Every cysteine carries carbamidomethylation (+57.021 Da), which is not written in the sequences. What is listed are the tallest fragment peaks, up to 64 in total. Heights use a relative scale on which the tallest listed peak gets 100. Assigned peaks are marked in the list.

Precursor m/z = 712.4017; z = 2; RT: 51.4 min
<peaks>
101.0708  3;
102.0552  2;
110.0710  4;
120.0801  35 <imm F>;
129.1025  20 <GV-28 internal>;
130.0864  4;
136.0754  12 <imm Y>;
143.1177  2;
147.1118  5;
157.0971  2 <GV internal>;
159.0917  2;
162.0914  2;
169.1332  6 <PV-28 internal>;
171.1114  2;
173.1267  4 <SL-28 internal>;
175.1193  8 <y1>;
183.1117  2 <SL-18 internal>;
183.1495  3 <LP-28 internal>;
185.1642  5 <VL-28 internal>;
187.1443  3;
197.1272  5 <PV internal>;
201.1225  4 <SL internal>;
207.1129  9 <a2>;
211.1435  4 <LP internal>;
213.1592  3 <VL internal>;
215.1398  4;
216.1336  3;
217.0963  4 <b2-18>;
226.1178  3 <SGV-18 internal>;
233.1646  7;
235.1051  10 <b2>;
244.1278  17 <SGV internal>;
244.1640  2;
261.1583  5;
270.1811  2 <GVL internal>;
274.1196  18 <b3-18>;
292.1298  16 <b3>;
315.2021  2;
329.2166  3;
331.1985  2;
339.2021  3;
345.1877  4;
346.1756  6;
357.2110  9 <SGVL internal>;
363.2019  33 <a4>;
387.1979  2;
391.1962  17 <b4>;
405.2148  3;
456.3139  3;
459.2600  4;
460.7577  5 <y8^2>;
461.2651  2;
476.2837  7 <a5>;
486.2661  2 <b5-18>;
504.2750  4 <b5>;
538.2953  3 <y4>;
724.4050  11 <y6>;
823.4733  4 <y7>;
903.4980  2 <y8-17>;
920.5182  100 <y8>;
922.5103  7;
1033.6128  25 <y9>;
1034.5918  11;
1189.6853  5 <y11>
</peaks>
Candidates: {"FSGVLPVSVYSLR": "firm"}
Modified residues: none
Chemical formula: C67H106N16O18
Explained intensity: 81%
Cleavages seen: 8 of 12
From protein: (thale cress) hypothetical protein (At5g23400, A0A178UCM8)
Protein positions: 240-252
Protein's organism: Arabidopsis thaliana
Observed mass: 1422.789 Da
Order not fixed by the main ion series: F1-S2, S8-V9, Y10-L12

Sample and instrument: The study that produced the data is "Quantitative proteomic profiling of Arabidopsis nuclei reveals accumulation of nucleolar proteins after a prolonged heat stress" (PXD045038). The sample derives from Arabidopsis thaliana. Recorded for this sample: strain: Col-0; material: seedling nuclei; time: 15-day-old seedlings; medium: MS medium with 1% sucrose; extract: nuclear protein extract. Enzymatic digestion was performed using trypsin. Acquired on Q Exactive Plus.